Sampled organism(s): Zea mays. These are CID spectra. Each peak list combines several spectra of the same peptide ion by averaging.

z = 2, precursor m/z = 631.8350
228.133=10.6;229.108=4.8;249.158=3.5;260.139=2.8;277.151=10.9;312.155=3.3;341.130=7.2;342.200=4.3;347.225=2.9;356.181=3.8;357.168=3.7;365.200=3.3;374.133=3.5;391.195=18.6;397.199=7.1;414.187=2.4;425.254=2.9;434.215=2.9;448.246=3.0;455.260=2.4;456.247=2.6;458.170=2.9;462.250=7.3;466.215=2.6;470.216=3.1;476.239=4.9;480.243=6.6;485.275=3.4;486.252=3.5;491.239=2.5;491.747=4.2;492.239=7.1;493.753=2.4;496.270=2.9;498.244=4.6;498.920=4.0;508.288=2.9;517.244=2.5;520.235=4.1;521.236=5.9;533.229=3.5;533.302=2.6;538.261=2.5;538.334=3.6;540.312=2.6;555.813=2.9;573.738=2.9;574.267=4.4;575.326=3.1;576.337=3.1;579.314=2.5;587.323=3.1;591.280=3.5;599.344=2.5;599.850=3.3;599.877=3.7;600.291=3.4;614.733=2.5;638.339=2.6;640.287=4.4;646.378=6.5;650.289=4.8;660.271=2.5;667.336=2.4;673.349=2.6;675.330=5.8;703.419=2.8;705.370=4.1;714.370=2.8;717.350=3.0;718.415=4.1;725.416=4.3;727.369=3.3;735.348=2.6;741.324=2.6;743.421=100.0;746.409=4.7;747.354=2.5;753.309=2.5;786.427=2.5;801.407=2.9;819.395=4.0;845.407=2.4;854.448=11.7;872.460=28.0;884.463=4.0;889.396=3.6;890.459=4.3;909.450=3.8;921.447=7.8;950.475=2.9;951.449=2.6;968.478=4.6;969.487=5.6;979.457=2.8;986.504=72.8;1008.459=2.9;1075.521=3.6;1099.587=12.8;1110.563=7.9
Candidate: YLNEPALDTVK
Confidence in the match: 0.99
Next best: nothing close
Formula: C57H91N13O19; Theoretical neutral mass: 1261.6554 Da; Explained intensity: 55%; Stretches of unproven order: T9-K11
Identified fragments: 228.133 LN internal; 249.158 a2; 277.151 b2; 347.225 y3; 357.168 LNE internal; 391.195 b3; 397.199 PALD internal; 462.250 y4; 492.239 a4; 493.753 y9^2+; 498.244 PALDT internal; 520.235 b4; 575.326 y5; 646.378 y6; 725.416 y7-H2O; 743.421 y7; 801.407 b7; 854.448 y8-H2O; 872.460 y8; 969.487 y9-NH3; 986.504 y9; 1099.587 y10